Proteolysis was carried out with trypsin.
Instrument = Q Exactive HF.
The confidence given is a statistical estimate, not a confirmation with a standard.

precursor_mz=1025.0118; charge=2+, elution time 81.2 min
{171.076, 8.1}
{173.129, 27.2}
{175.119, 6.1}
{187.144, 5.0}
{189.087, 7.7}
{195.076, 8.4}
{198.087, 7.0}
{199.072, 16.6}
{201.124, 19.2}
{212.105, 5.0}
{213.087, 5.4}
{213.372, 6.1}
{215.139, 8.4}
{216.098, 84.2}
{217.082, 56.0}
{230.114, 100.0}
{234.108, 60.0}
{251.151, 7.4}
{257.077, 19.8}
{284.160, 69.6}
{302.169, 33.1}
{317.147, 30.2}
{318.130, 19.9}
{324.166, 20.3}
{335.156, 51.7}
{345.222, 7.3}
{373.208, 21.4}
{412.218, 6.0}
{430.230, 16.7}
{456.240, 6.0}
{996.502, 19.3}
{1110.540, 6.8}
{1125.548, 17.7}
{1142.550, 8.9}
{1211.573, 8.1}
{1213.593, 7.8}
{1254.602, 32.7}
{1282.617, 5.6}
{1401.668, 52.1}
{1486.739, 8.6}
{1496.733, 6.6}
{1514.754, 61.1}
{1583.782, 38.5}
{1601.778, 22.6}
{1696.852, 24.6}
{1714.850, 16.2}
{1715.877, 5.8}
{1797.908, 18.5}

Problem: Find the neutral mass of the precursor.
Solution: With 1.00728 as the proton mass, (m/z − 1.00728) × 2 = 2048.009 Da.

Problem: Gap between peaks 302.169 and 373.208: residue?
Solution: The gap amounts to 71.039; the matching residue is alanine (A) at residue mass 71.037.

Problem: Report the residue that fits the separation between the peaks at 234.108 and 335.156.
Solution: The spacing comes out at 101.048. That corresponds to threonine (T), residue mass 101.048.

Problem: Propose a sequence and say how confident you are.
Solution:
1) STLATNGTLHEEFLSLTQS, secure, 98%

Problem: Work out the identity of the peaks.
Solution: 230.114 -> internal TQ; 216.098 -> y2-H2O; 284.160 -> b3-H2O; 1514.754 -> b14; 234.108 -> y2; 217.082 -> y2-NH3; 1401.668 -> b13; 335.156 -> y3; 1583.782 -> b15-H2O; 302.169 -> b3; 1254.602 -> b12; 317.147 -> y3-H2O; 173.129 -> internal LS-CO; 1696.852 -> b16-H2O; 1601.778 -> b15; 373.208 -> b4; 318.130 -> y3-NH3; 996.502 -> b10; 201.124 -> internal LS; 1797.908 -> b17-H2O; 1125.548 -> b11; 430.230 -> y4-H2O; 1714.850 -> b16; 215.139 -> internal TL; 171.076 -> b2-H2O; 189.087 -> b2; 251.151 -> internal LH; 1496.733 -> b14-H2O; 456.240 -> b5-H2O; 212.105 -> internal TQ-H2O; 187.144 -> internal TL-CO